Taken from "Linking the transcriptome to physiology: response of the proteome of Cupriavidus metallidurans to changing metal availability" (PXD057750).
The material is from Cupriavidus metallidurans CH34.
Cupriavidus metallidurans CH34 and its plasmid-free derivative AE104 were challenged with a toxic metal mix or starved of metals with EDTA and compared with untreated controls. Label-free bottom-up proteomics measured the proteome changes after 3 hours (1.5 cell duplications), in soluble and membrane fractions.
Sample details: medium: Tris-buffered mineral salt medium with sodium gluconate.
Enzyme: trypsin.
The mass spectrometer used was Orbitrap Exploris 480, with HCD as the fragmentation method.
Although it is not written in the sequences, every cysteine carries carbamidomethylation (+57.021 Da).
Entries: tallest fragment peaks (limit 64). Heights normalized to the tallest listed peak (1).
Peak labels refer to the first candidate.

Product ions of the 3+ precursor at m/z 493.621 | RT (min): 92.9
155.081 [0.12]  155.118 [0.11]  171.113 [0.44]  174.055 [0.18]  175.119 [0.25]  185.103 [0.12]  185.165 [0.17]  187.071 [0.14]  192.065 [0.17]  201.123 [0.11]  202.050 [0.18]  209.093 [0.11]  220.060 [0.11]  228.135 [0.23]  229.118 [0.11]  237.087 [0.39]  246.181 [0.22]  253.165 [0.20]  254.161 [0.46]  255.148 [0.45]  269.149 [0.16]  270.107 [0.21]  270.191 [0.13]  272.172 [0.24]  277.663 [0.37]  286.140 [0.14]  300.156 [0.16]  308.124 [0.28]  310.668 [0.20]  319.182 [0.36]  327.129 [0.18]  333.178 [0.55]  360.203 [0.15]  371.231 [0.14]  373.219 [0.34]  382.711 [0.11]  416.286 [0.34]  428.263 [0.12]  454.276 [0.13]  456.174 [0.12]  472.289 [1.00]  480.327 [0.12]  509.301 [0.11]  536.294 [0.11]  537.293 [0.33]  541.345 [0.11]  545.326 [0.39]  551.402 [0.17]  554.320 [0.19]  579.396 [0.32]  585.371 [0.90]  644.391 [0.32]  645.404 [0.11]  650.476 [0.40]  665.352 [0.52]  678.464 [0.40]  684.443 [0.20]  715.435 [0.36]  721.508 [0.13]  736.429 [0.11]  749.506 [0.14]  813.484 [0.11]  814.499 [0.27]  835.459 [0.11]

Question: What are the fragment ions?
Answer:
- 246.181: y2
- 416.286: y4
- 545.326: y5
- 644.391: y6
- 715.435: y7
- 814.499: y8
- 254.161: b2
- 537.293: b4
- 269.149: b4^2
- 665.352: b5
- 333.178: b5^2
- 382.711: b6^2
- 835.459: b7
- 509.301: a4
- 286.140: int(VEG)
- 300.156: int(AVE)

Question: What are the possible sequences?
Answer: PRPWQVAVEGLVK
Conf.: confident, 99%

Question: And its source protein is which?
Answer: Protein-methionine-sulfoxide reductase catalytic subunit MsrP (yedY, Q1LI76), residues 109 to 121.

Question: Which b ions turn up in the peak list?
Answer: b2, b4, b5, b6 and b7.